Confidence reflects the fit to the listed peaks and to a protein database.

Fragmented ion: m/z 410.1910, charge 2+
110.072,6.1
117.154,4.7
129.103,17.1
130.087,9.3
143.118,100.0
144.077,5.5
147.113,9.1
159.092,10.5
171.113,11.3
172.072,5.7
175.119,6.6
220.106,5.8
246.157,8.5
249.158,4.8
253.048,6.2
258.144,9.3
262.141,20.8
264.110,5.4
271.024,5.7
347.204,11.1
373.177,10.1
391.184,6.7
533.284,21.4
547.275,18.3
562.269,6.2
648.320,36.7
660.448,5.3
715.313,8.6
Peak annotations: 175.119 = y1 +R; 246.157 = y2 +A; 347.204 = y3 +T; 533.284 = y4 +W; 172.072 = b2 +NG; 144.077 = a2; 159.092 = immonium W
ID: NGDWTAR (near certain, 99%)
Monoisotopic mass: 818.3671 Da; Mass error: +0.4 ppm; Backbone bonds with an ion: 5 of 6; Protein match: Ammonium transporter Rh type C (RHCG, Q9UBD6); Protein positions: 382-388; Species: Homo sapiens; Precursor neutral mass: 818.367 Da

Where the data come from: Species sampled: Homo sapiens. Sample conditions: material: laser-microdissected kidney biopsy tissue (FFPE); clinical group: idiopathic nephrotic syndrome. enzyme=trypsin. Mass spectrometer: Orbitrap Exploris 480. Fragmentation method: HCD.